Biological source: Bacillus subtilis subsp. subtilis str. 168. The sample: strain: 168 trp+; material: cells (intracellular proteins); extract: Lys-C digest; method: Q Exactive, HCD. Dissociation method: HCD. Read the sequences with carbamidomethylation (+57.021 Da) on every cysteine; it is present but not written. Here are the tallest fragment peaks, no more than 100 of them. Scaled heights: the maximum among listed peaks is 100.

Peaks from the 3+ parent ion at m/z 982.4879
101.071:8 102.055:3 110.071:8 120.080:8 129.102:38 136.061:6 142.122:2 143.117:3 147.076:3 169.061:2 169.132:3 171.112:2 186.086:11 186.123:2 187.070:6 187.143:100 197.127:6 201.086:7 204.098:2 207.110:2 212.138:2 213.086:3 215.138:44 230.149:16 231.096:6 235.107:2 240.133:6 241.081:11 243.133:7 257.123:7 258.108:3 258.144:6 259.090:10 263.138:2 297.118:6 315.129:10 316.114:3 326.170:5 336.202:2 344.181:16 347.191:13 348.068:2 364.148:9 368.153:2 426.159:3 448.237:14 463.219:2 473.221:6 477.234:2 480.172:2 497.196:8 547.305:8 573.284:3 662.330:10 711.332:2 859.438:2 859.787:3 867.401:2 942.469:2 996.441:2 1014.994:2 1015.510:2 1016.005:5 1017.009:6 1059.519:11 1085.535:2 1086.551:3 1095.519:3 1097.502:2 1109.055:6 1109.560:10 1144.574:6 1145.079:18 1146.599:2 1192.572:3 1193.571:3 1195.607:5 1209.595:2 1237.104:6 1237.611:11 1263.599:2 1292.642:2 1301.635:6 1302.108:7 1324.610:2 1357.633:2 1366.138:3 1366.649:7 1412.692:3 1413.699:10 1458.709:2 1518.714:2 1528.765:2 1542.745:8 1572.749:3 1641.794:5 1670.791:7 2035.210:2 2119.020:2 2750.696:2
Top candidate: TLEEGQAVSFEIVEGNRGPQAAN[Deamidated]VTKEA 95%
Molecular formula: C125H201N35O47
Calculated mass: 2944.4414 Da
Intensity explained: 70%
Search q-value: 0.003
Source protein: Cold shock protein CspB (cspB, P32081)
Position in protein: 40-67
Species: Bacillus subtilis
Observed mass: 2944.442 Da
Identified fragments: 187.143 a(2), 215.138 b(2), 344.181 b(3), 230.149 TK internal, 448.237 y(4), 347.191 y(3), 241.081 EE-H2O internal, 1059.519 y(20)(2+), 1237.611 y(24)(2+) iso1, 186.086 GQ internal, 259.090 EE internal, 315.129 EGQ internal, 1413.699 y(14), 1109.560 y(21)(2+) iso1, 662.330 y(6), 364.148 SFE internal, 1542.745 y(15), 101.071 Imm-Q, 547.305 y(5), 120.080 Imm-F, 243.133 LE internal, 201.086 y(2)-H2O, 257.123 GQA internal, 1237.104 y(24)(2+), 231.096 EE-CO internal, 297.118 EGQ-H2O internal, 240.133 KE-H2O internal, 1144.574 y(22)(2+), 1301.635 y(25)(2+), 197.127 b(2)-H2O, 187.070 EG internal, 1109.055 y(21)(2+), 473.221 b(4), 258.144 KE internal, 326.170 b(3)-H2O, 1641.794 y(16), 1016.005 y(19)(2+), 143.117 AV-CO internal, 258.108 AAN[Deamidated] internal, 102.055 Imm-E, 1572.749 b(15)-NH3, 316.114 EEG internal, 1357.633 y(26)-NH3(2+), 463.219 VSFE internal, 235.107 SF internal, 171.112 AV internal, 711.332 b(7)-H2O, 212.138 TK-H2O internal, 942.469 y(18)(2+), 207.110 SF-CO internal, 477.234 SFEI internal, 169.061 EG-H2O internal